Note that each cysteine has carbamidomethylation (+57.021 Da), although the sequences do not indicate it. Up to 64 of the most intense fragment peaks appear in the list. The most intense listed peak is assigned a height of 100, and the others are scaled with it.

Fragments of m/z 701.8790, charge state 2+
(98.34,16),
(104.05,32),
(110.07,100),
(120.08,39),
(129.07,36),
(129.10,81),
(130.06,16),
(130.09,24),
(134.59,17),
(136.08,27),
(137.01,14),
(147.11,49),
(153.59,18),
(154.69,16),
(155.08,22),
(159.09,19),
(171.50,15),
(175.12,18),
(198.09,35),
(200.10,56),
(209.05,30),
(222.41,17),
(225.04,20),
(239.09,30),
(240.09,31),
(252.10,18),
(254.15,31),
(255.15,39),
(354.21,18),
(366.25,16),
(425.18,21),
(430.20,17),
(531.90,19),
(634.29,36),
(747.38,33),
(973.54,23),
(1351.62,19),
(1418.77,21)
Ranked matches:
- GAAMVLIICGNVGK (0.90)
PTMs: only the fixed ones; Chemical formula: C60H107N17O17S2; Precursor error: -2.7 ppm; Explained intensity: 36%; Bonds covered: 6 of 13; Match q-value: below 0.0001; Measured neutral mass: 1401.743 Da; Residues whose order the peaks leave open: G1-A2, M4-V5, C9-G13
Ions assigned:
104.05: immonium M
129.07: b2
129.10: y1-H2O
130.09: y1-NH3
147.11: y1
200.10: b3
430.20: b5
634.29: y6
747.38: y7
973.54: y9

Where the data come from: Sample from Nitrospira moscoviensis. Sample details: run type: fraction series; strain: M-1; genome: NZ_CP011801.1; material: cells; medium: NOB mineral salts medium with nitrite; setting: membrane bioreactor, steady state; extract: soluble protein fraction, high pH reversed-phase fractionated; fraction: high pH fraction 8. Cleavage enzyme: trypsin. The mass spectrometer was Q Exactive.